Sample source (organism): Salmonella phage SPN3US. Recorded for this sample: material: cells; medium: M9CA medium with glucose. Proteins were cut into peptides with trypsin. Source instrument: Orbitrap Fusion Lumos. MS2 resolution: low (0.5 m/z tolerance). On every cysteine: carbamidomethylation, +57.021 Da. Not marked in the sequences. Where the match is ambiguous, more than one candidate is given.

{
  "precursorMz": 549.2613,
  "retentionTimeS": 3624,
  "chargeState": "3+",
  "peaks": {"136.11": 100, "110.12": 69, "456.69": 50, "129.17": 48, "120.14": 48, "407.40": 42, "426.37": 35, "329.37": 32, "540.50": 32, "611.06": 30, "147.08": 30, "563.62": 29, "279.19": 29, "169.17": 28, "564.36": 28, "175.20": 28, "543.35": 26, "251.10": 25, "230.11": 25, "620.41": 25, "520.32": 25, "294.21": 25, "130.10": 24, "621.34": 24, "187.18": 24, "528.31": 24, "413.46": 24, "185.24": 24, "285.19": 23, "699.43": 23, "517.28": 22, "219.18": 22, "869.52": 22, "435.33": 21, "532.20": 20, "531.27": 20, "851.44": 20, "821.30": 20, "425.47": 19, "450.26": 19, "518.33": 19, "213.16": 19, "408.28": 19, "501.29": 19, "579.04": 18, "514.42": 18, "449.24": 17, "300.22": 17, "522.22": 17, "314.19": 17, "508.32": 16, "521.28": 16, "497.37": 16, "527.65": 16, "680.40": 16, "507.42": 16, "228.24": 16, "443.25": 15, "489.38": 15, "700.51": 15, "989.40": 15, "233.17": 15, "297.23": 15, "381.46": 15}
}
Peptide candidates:
- YDFHQ(+0.98)EPAHILM(+15.99)K	fairly high, 85%
Formula: C75H108N18O22S; Monoisotopic mass: 1644.7606 Da; Bonds covered: 8 of 12; Neutral mass: 1644.762 Da
Matched peaks:
mz,ion
110.12,immonium H
120.14,immonium F
129.17,y1-H2O
136.11,immonium Y
147.08,y1
251.10,a2
279.19,b2
294.21,y2
329.37,y5 2+
407.40,y3
413.46,y7 2+
426.37,b3
456.69,y11 3+
520.32,y4
611.06,y10 2+
620.41,b10 2+
821.30,b6
989.40,b8